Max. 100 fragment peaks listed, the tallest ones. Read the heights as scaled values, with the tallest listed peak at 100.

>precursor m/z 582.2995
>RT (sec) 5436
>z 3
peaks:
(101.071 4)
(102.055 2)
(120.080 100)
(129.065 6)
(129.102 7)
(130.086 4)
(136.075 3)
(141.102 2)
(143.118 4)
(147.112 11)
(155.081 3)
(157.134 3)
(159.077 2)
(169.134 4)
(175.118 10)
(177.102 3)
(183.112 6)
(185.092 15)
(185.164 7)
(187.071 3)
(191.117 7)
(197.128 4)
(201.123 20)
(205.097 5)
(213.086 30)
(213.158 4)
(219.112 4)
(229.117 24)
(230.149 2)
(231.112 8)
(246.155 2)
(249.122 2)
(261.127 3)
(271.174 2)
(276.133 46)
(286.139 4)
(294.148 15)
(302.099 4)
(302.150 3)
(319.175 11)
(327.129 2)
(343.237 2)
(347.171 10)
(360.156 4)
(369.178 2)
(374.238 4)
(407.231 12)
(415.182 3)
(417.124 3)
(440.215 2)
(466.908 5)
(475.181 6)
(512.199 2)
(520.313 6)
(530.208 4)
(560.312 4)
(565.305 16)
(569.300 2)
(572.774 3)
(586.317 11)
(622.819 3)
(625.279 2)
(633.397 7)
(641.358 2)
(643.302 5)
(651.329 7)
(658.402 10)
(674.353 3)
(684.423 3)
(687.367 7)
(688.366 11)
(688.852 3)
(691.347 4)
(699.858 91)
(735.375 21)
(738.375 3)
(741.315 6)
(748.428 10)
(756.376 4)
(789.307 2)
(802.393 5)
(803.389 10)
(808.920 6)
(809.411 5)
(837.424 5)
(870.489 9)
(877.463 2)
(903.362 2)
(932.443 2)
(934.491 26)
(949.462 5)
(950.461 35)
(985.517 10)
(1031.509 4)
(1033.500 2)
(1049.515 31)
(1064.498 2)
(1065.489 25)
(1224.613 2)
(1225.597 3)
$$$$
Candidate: AGFAPGDAREDWAIIR, probability 99%
Mods: none
Elemental formula: C78H117N23O23
Theoretical neutral mass: 1743.8693 Da
Bonds covered: 9 of 15
Precursor neutral mass: 1743.877 Da
Stretches of unproven order: A8-D11, W12-I15
Assigned peaks: 175.118 y1, 658.402 y5, 565.305 y9 2+, 622.819 y10 2+, 651.329 y11 2+, 699.858 y12 2+, 735.375 y13 2+, 837.424 y15 2+, 129.065 b2, 276.133 b3, 347.171 b4, 271.174 y2-NH3, 691.347 y12-NH3 2+, 101.071 a2, 319.175 a4, 102.055 Imm-E, 120.080 Imm-F
Probable second peptide in the scan: IDGEDLLIM(+15.99)K [z=2] - 147.112 y1, 229.117 b2, 286.139 b3, 294.148 y2, 407.231 y3, 415.182 b4, 520.313 y4, 530.208 b5, 633.397 y5, 748.428 y6, 756.376 b7, 877.463 y7, 934.491 y8, 1049.515 y9

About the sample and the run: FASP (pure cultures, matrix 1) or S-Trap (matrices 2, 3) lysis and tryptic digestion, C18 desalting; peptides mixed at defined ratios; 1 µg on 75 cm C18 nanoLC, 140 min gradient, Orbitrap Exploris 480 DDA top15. Protease: trypsin. MS instrument: Orbitrap Exploris 480 | fragmentation: HCD.